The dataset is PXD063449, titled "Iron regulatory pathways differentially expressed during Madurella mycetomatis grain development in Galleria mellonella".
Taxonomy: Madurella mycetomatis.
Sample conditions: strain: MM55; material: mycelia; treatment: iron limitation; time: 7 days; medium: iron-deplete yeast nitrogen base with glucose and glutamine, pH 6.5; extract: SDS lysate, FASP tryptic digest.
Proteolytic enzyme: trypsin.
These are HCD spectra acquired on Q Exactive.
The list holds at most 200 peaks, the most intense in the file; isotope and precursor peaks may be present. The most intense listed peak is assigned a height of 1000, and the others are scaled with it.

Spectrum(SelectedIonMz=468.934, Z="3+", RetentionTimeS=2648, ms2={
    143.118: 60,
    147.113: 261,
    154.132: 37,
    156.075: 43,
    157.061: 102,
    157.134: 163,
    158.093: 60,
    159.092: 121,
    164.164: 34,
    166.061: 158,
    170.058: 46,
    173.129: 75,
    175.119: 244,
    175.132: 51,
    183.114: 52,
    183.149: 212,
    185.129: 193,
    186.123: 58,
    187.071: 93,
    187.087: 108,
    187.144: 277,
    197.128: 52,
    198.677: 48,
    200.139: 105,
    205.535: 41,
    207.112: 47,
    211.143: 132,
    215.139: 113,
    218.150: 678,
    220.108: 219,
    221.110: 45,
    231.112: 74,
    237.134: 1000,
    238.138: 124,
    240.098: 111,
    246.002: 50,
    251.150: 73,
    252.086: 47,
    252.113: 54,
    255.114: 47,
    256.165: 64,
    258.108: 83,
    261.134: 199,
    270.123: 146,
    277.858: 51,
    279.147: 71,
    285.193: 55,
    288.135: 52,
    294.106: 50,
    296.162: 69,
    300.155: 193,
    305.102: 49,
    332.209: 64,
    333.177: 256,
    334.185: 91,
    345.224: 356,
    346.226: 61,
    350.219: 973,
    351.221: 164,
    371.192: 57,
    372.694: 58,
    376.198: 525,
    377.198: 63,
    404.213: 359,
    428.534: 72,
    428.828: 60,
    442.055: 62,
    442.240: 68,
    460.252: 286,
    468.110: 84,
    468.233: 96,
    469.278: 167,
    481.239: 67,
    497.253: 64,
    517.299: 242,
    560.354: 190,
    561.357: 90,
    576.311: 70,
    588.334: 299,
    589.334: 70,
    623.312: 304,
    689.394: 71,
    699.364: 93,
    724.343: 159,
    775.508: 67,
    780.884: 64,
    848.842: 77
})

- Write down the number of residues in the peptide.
  Number of residues: 13.

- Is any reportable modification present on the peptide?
  No.

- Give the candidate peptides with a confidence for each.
    VHIPLEQALADAK (0.99)

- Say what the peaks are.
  {"237.134": "b2", "350.219": "b3", "218.150": "y2", "404.213": "y4", "588.334": "y6", "147.113": "y1", "333.177": "y3", "517.299": "y5", "300.155": "internal-LAD", "560.354": "b5", "351.221": "b3 13C", "238.138": "b2 13C", "200.139": "y2-H2O", "699.364": "y7-NH3", "561.357": "b5 13C", "258.108": "internal-ADA", "689.394": "b6", "589.334": "y6 13C", "332.209": "b3-H2O", "256.165": "internal-ALA", "371.192": "internal-LEQ"}